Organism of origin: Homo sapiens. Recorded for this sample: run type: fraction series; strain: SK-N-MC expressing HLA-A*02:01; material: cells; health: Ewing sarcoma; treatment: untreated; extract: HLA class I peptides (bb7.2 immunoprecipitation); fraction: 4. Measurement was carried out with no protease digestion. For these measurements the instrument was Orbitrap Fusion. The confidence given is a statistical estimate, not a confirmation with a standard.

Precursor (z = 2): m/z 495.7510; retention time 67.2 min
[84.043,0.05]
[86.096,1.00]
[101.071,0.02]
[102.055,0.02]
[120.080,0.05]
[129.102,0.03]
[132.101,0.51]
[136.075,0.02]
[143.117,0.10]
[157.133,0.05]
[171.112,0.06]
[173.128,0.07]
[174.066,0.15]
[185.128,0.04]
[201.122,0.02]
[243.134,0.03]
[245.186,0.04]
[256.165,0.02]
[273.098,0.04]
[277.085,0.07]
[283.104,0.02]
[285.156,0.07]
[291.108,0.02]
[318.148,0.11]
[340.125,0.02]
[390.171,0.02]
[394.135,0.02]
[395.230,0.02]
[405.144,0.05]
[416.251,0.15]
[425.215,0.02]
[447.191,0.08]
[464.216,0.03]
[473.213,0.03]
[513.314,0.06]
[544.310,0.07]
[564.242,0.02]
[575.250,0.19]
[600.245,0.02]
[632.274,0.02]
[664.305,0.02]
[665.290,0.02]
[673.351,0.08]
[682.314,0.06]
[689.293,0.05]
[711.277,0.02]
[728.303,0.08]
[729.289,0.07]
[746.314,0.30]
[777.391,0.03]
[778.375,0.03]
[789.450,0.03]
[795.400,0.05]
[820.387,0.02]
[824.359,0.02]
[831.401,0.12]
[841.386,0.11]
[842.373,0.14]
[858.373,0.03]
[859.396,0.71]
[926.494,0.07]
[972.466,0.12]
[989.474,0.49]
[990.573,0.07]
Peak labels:
y1: 132.10
y2: 245.19
y5: 416.25
y6: 544.31
y7: 673.35
y8: 820.39
b2: 171.11
b3: 318.15
b4: 447.19
b5: 575.25
b6: 632.27
b7: 689.29
b8: 746.31
b9: 859.40
b8-CH4SO: 682.31
b8-H2O: 728.30
b8-NH3: 729.29
b9-CH4SO: 795.40
b9-H2O: 841.39
b9-NH3: 842.37
a2: 143.12
a9: 831.40
int(M[+15.9949]E): 277.09
int(GGGL): 285.16
int(LM[+15.9949]E): 390.17
int(M[+15.9949]EQ): 405.14
imm(L/I): 86.10
imm(Q): 101.07
imm(E): 102.06
Top candidate: GLM[+15.9949]EQGGGLL
Posterior probability: 99%
PTMs: oxidation on M3
Error: +2.3 ppm
Intensity explained: 71%
Bond coverage: 8 of 9
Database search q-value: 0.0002
Source protein: TOX high mobility group box family member 4 (TOX4, O94842)
Position in protein: 91-100
Precursor neutral mass: 989.487 Da
Residues whose order the peaks leave open: G1-L2